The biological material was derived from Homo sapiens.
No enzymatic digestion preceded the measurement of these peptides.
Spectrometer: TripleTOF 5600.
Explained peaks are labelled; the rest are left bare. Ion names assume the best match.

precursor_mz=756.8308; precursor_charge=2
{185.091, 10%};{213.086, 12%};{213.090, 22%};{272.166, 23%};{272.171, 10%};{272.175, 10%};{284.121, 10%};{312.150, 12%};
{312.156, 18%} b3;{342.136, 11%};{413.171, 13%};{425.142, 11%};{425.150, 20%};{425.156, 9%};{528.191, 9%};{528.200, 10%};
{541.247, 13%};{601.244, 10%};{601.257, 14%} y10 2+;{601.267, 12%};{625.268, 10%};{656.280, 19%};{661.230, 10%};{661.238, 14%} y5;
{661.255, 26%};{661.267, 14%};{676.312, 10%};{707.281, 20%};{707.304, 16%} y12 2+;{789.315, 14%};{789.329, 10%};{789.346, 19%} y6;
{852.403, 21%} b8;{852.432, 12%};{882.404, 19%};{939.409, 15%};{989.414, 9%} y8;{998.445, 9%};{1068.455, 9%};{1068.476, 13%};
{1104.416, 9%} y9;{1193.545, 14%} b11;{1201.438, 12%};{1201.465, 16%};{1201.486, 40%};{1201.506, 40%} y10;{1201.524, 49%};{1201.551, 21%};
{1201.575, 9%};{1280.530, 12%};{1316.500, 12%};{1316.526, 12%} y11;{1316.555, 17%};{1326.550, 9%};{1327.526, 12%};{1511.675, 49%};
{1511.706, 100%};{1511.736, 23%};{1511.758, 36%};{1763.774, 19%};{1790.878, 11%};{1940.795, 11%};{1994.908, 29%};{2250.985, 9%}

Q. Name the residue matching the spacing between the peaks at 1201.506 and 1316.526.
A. The residue mass of aspartate (D) is 115.027, which matches the gap of 115.020.

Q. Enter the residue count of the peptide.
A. 13 amino acid residues.

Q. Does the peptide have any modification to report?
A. No reportable modification.

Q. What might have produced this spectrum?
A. VPDPDAEKPEDWD [99%]